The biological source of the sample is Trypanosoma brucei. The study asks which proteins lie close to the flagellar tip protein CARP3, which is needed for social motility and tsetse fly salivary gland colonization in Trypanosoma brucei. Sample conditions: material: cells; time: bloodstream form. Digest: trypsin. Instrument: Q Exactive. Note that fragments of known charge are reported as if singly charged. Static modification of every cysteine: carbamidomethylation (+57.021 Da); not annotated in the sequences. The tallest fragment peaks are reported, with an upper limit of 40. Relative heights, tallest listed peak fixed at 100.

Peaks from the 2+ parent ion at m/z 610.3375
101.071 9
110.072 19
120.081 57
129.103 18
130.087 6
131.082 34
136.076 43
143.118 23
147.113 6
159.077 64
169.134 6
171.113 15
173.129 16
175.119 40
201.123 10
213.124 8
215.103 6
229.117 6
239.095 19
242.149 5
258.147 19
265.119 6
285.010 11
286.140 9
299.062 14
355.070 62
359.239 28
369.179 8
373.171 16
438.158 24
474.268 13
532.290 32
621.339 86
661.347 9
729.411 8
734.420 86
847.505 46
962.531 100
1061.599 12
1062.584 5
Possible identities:
  SAVDLLFDALR, near certain, 99%
Modified residues: none
Molecular formula: C55H90N14O17
Monoisotopic mass: 1218.6608 Da
Bond coverage: 8 of 10
From protein: Peptidase T, putative (Tb07.2F2.590, Q57VI4)
Position in protein: 324-334
Observed mass: 1218.660 Da
Order not shown by the fragments: S1-A2, A9-L10
Ion assignments:
101.071 9 ?
110.072 19 ?
120.081 57 imm F
129.103 18 ?
130.087 6 ?
131.082 34 a2
136.076 43 ?
143.118 23 int AV-CO
147.113 6 ?
159.077 64 b2
169.134 6 ?
171.113 15 int AV
173.129 16 ?
175.119 40 y1
201.123 10 int DL-CO
213.124 8 ?
215.103 6 int VD
229.117 6 int DL
239.095 19 ?
242.149 5 ?
258.147 19 b3
265.119 6 ?
285.010 11 ?
286.140 9 int AVD
299.062 14 ?
355.070 62 ?
359.239 28 y3
369.179 8 ?
373.171 16 b4
438.158 24 ?
474.268 13 y4
532.290 32 ?
621.339 86 y5
661.347 9 ?
729.411 8 ?
734.420 86 y6
847.505 46 y7
962.531 100 y8
1061.599 12 y9
1062.584 5 ?